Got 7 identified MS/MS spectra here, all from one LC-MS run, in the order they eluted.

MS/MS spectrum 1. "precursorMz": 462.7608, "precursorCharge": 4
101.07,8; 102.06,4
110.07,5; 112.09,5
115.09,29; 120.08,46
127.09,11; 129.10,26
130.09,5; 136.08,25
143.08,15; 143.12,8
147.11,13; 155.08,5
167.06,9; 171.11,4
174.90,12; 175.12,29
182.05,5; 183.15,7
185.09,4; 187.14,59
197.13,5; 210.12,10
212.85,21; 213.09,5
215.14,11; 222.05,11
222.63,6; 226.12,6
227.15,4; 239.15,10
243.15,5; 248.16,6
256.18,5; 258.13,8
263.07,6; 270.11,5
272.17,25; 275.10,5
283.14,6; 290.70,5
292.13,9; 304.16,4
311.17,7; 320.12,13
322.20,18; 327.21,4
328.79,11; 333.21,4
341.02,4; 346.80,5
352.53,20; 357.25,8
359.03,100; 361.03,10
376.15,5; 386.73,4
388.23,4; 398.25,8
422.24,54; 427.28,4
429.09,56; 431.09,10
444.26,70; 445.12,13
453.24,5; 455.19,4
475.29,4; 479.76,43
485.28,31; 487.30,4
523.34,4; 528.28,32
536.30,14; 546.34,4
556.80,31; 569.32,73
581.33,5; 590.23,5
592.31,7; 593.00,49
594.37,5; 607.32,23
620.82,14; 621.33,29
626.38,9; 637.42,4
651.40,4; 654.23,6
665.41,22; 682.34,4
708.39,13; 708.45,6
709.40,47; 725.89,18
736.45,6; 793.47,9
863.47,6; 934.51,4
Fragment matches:
ion	m/z
y1 +R	175.12
y5^2+	322.20
y5^3+	215.14
y6^2+ +E	386.73
y7^2+ +A	422.24
y8^2+ +D	479.76
y9^2+ +P	528.28
y9^3+	352.53
y10^2+ +G	556.80
y11^2+ +A	592.31
y12^2+ +G	620.82
y14^2+ +PL	725.89
y15^3+ +R	536.30
y16^3+ +V	569.32
y17^3+ +A	593.00
b2 +AA	143.08
b4 +VR	398.25
b5^2+ +P	248.16
b7 +LG	665.41
b7^2+	333.21
b8 +A	736.45
b9 +G	793.47
y3-NH3	427.28
y5-NH3	626.38
b5-H2O^2+	239.15
b9-H2O^2+	388.23
a2	115.09
a7	637.42
a8	708.45
internal-AGP	226.12
internal-GPD	270.11
internal-AVR	327.21
Imm-Q	101.07
Imm-E	102.06
Imm-R-NH3	112.09
Candidate: AAVRPLGAGPDAEAQLRR (prob. 0.99)
Modified residues: none | Precursor mass error: +0.8 ppm | Protein match: Sharpin (SHARPIN, Q9H0F6) | Protein's organism: Homo sapiens

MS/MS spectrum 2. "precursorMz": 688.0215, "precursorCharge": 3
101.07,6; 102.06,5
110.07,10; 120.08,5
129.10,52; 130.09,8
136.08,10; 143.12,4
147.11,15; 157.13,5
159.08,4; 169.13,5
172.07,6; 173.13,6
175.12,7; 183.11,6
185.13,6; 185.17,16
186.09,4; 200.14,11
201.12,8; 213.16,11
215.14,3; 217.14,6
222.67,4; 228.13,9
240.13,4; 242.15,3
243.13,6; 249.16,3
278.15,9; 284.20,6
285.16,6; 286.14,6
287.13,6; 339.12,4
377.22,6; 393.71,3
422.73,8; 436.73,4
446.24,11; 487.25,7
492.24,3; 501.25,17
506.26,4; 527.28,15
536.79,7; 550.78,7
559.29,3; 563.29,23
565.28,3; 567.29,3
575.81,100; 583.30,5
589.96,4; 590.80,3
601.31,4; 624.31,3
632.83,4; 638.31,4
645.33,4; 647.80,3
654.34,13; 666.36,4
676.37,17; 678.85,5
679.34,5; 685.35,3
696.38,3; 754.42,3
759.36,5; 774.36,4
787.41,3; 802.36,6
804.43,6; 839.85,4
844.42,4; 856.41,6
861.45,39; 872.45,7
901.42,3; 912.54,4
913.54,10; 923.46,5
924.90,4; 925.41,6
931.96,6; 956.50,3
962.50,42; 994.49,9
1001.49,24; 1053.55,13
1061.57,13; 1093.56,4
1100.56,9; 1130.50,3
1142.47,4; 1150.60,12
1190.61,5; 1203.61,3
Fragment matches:
ion	m/z
y1 +K	147.11
y2 +M	278.15
y3 +V	377.22
y4 +E	506.26
y5 +G	563.29
y6 +L	676.37
y7 +Q	804.43
y8 +G	861.45
y9 +T	962.50
y10 +V	1061.57
y11 +E	1190.61
y18^2+	931.96
b2 +AK	200.14
b8	759.36
b9 +L	872.45
b9^2+	436.73
b10 +E	1001.49
b10^2+	501.25
b11 +V	1100.56
b11^2+	550.78
b12^2+ +T	601.31
y1-H2O	129.10
y1-NH3	130.09
y7-NH3	787.41
y7-H2O^2+	393.71
y8-NH3	844.42
b2-NH3	183.11
b3-NH3	240.13
b3-H2O^2+	120.08
b10-H2O^2+	492.24
internal-GEV	286.14
internal-TGQ	287.13
Imm-Q	101.07
Imm-E	102.06
Candidate: AKGDKDGSLEVTGQLGEVMK (prob. 0.99)
Modified residues: none | Precursor mass error: +0.7 ppm | Protein match: Lon protease homolog, mitochondrial (LONP1, P36776) | Protein's organism: Homo sapiens

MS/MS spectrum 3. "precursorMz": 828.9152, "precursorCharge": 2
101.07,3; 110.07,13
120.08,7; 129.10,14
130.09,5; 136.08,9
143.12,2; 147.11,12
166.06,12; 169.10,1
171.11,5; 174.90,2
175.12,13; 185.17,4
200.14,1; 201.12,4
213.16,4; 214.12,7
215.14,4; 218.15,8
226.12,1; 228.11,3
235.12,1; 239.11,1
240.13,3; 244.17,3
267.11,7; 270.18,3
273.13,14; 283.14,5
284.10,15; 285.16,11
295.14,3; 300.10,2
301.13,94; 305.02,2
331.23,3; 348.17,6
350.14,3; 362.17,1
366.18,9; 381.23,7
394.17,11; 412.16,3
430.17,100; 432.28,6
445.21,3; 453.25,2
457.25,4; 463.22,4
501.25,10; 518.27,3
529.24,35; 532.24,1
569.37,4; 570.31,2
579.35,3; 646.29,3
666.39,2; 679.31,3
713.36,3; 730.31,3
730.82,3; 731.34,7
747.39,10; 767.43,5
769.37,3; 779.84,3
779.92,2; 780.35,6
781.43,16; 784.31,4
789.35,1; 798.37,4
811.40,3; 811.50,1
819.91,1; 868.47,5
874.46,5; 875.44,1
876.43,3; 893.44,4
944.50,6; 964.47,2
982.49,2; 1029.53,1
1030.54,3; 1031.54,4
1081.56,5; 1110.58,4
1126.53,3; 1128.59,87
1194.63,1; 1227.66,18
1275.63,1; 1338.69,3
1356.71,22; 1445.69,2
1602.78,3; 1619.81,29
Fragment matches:
ion	m/z
y1 +K	147.11
y2 +A	218.15
y3 +L	331.23
y4 +T	432.28
y5 +F	579.35
y6 +S	666.39
y7 +T	767.43
y8 +T	868.47
y9 +Y	1031.54
y10 +P	1128.59
y11 +V	1227.66
y12 +E	1356.71
y13^2+ +H	747.39
b2 +YH	301.13
b3 +E	430.17
b4 +V	529.24
y1-H2O	129.10
y1-NH3	130.09
y2-H2O	200.14
y2-NH3	201.12
y10-H2O	1110.58
y12-H2O	1338.69
b3-H2O	412.16
a2	273.13
a4	501.25
parent-H2O^2+	819.91
internal-TL	215.14
internal-HE-CO	239.11
internal-HE	267.11
internal-HEV-H2O	348.17
internal-PYT	362.17
internal-HEV	366.18
internal-PYTT	463.22
Imm-H	110.07
Imm-F	120.08
Imm-Y	136.08
Candidate: YHEVPYTTSFTLAK (prob. 0.99)
Modified residues: none | Precursor mass error: -2.2 ppm | Protein match: Serine/threonine-protein kinase Nek9 (NEK9, Q8TD19) | Protein's organism: Homo sapiens

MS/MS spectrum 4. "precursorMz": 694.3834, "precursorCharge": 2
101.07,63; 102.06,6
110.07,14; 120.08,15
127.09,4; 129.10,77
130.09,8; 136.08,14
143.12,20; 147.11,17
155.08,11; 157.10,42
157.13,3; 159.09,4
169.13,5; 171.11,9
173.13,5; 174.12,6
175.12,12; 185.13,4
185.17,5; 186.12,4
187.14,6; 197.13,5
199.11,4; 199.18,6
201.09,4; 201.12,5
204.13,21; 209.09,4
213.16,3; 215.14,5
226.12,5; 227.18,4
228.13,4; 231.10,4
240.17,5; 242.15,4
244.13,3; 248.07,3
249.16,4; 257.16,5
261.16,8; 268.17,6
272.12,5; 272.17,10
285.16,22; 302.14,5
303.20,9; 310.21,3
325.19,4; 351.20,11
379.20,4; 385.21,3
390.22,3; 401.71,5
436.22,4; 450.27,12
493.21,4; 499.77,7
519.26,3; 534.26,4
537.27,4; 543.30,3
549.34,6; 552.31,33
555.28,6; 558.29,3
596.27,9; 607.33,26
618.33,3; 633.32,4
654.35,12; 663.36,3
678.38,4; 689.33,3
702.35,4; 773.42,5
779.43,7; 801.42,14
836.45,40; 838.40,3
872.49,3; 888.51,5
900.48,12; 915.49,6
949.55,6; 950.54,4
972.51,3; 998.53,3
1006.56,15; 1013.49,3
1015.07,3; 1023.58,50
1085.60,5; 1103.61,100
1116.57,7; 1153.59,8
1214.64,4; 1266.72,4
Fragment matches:
ion	m/z
y1 +K	147.11
y2 +G	204.13
y3 +V	303.20
y4 +F	450.27
y5 +V	549.34
y6 +E	678.38
y7 +T	779.43
y7^2+	390.22
y8 +G	836.45
y10 +GI	1006.56
y11 +P	1103.61
b2 +GV	157.10
b3 +Q	285.16
b6 +PGI	552.31
y1-NH3	130.09
y2-H2O	186.12
y11-H2O	1085.60
y11-H2O^2+	543.30
y12-NH3	1214.64
y12-H2O^2+	607.33
a2	129.10
a3	257.16
internal-PG-CO	127.09
internal-GI-CO	143.12
internal-PG	155.08
internal-GI	171.11
internal-QP	226.12
internal-VQ	228.13
internal-TE	231.10
internal-PGI	268.17
internal-VQP	325.19
internal-PGIGTE	555.28
Imm-Q	101.07
Imm-E	102.06
Imm-F	120.08
Candidate: GVQPGIGTEVFVGK (prob. 0.99)
Modified residues: none | Precursor mass error: +1.1 ppm | Protein match: Heterogeneous nuclear ribonucleoprotein R (HNRNPR, O43390) | Protein's organism: Homo sapiens

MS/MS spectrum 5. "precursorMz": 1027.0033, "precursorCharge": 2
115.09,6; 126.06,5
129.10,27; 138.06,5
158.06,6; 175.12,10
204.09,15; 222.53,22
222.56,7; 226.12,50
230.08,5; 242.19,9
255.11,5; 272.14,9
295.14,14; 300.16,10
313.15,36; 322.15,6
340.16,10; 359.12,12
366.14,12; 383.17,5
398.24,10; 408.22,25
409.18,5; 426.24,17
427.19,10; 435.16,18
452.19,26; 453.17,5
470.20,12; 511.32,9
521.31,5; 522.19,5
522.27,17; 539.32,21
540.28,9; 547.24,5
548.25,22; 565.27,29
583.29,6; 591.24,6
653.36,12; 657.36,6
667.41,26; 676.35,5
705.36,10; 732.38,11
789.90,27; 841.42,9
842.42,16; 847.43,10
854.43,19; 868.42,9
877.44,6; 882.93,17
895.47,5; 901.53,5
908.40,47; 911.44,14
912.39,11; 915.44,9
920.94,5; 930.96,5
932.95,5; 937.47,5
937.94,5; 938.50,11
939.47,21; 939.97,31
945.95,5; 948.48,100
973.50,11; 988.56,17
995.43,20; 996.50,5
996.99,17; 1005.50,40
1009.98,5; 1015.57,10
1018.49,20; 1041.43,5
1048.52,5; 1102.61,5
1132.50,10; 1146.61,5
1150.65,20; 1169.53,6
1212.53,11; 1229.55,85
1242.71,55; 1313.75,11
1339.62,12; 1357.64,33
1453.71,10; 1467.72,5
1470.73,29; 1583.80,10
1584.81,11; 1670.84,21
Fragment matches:
ion	m/z
y5	547.24
y8 +PTY	908.40
y9 +S	995.43
y10 +H	1132.50
y11 +P	1229.55
y12 +K	1357.64
y13 +L	1470.73
y14 +I	1583.80
y15 +S	1670.84
y17^2+ +PQ	948.48
b1 +(carb)-N	158.06
b2 +P	255.11
b3 +Q	383.17
b4 +S	470.20
b5 +I	583.29
b15^2+	868.42
b16^2+ +E	932.95
y3-H2O	300.16
y11-NH3	1212.53
y12-H2O	1339.62
y13-NH3	1453.71
y17-H2O^2+	939.47
y17-NH3^2+	939.97
b3-NH3	366.14
b4-H2O	452.19
b4-NH3	453.17
b5-H2O	565.27
parent-NH3^2+	1018.49
internal-PQS-H2O	295.14
internal-PQS	313.15
internal-PHS	322.15
internal-NDE	359.12
internal-PQSI	426.24
internal-YNDE	522.19
internal-PQSIL	539.32
internal-PTYND	591.24
internal-PQSILK	667.41
y14 13C	1584.81
Candidate: (carb)-NPQSILKPHSPTYNDEGL (prob. 0.99)
Modified residues: carbamylation on the N-terminus | Precursor mass error: +0.4 ppm | Protein match: Ubiquinol-cytochrome c reductase complex assembly factor 1 (UQCC1, Q9NVA1) | Protein's organism: Homo sapiens

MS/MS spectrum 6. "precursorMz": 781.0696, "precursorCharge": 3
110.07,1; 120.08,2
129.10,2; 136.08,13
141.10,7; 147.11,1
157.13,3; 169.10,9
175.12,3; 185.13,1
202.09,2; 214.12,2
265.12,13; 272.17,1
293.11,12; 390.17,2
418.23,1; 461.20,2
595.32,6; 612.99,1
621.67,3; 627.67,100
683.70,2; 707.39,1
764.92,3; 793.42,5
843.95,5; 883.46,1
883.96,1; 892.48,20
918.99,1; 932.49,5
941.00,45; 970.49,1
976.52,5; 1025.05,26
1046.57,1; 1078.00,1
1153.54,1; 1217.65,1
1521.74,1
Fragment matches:
ion	m/z
y1 +R	175.12
y6	707.39
y9 +PLE	1046.57
y13^2+	764.92
y14^2+ +G	793.42
y15^2+ +T	843.95
y16^2+ +P	892.48
y17^2+ +P	941.00
y18^2+ +A	976.52
y19^2+ +P	1025.05
y19^3+	683.70
b2 +YE	293.11
b3 +P	390.17
b4 +A	461.20
y8-NH3	932.49
y16-H2O^2+	883.46
y16-NH3^2+	883.96
a2	265.12
internal-PA-CO	141.10
internal-PA	169.10
Imm-F	120.08
Imm-Y	136.08
Candidate: YEPAPPTGPTQRPLETLGNFR (prob. 0.99)
Modified residues: none | Precursor mass error: +0.3 ppm | Protein match: F-box only protein 50 (NCCRP1, Q6ZVX7) | Protein's organism: Homo sapiens

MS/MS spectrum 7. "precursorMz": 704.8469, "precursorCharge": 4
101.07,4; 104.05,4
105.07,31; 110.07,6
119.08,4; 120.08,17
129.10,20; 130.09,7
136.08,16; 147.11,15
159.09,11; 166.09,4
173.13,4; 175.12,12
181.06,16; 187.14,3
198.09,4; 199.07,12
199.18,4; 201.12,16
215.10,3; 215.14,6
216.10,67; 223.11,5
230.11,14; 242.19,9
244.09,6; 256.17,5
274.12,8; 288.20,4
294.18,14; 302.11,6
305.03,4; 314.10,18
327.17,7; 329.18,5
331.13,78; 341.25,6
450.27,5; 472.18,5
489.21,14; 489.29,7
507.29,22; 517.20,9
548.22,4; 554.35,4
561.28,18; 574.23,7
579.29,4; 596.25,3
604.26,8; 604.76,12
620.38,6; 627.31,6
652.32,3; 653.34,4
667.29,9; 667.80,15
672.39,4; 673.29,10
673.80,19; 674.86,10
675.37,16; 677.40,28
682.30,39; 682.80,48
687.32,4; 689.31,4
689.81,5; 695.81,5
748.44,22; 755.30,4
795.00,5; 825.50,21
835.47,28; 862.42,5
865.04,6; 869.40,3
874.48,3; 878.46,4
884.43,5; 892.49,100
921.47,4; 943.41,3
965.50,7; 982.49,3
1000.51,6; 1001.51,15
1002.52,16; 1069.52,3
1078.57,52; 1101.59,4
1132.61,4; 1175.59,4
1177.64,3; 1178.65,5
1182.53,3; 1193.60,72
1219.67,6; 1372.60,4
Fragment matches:
ion	m/z
y1 +K	147.11
y2 +F	294.18
y4 +GV	450.27
y5 +G	507.29
y6 +L	620.38
y7 +G	677.40
y8 +A	748.44
y9 +S	835.47
y10 +G	892.49
y11 +W	1078.57
y12 +D	1193.60
y1-H2O	129.10
y1-NH3	130.09
y10-H2O	874.48
y12-H2O	1175.59
y13-H2O^2+	652.32
internal-GSA-H2O	198.09
internal-GSA	216.10
internal-SAGL	329.18
internal-SQD	331.13
internal-SQDW	517.20
Imm-Q	101.07
Imm-M	104.05
Imm-F	120.08
Imm-W	159.09
Candidate: FSRMSSEIGREKSQDWGSAGLGGVFK (prob. 0.90)
Modified residues: none | Precursor mass error: -4.5 ppm | Protein match: 3'-5' RNA helicase YTHDC2 (YTHDC2, Q9H6S0) | Protein's organism: Homo sapiens

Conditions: Organism: Homo sapiens. Sample conditions: material: bladder tissue; method: LC-MS/MS, Q Exactive HF. Precursors were fragmented using HCD.